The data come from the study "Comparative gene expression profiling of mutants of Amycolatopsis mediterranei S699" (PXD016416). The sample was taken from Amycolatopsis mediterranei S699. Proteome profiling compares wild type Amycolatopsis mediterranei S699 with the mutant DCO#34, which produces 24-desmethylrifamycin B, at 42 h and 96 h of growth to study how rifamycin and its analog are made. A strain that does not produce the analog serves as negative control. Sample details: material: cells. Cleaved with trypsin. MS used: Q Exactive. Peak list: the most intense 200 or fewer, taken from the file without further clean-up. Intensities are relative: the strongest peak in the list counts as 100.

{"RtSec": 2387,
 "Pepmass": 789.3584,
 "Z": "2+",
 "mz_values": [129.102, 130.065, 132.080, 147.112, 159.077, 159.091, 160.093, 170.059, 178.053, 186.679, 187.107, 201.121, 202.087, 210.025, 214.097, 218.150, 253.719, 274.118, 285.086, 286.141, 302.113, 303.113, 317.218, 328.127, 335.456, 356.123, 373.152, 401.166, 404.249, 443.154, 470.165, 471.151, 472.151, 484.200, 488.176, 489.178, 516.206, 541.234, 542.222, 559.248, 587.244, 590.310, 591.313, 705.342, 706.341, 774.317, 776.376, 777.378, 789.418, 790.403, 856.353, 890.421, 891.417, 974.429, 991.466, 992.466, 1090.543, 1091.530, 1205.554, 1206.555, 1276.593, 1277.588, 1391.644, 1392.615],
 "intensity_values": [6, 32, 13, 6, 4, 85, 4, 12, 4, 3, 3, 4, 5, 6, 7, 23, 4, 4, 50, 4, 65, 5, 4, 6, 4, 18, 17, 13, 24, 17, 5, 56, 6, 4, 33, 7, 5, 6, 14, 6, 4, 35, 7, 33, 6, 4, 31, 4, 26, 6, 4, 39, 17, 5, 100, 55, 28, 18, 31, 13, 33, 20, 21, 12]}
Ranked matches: {"WDADVTNADGESVAK": "almost certain, 99%"}
Calculated mass: 1576.7005 Da; Precursor mass error: +1.1 ppm; Intensity explained: 68%; Protein's organism: Amycolatopsis mediterranei; Observed mass: 1576.702 Da
Assignments:
y1-H2O	129.102
y1	147.112
immonium W	159.091
immonium W isotope	160.093
SV internal	187.107
y2-NH3	201.121
y2	218.150
a2	274.118
ADV internal	286.141
b2	302.113
b2 isotope	303.113
y3	317.218
b3	373.152
DADV internal	401.166
y4	404.249
b4-H2O	470.165
b4	488.176
b4 isotope	489.178
a5	559.248
b5	587.244
y6	590.310
y6 isotope	591.313
y7	705.342
y7 isotope	706.341
y8	776.376
y8 isotope	777.378
b8-NH3	856.353
y9	890.421
y9 isotope	891.417
y10-NH3	974.429
y10	991.466
y10 isotope	992.466
y11	1090.543
y12	1205.554
y12 isotope	1206.555
y13	1276.593
y13 isotope	1277.588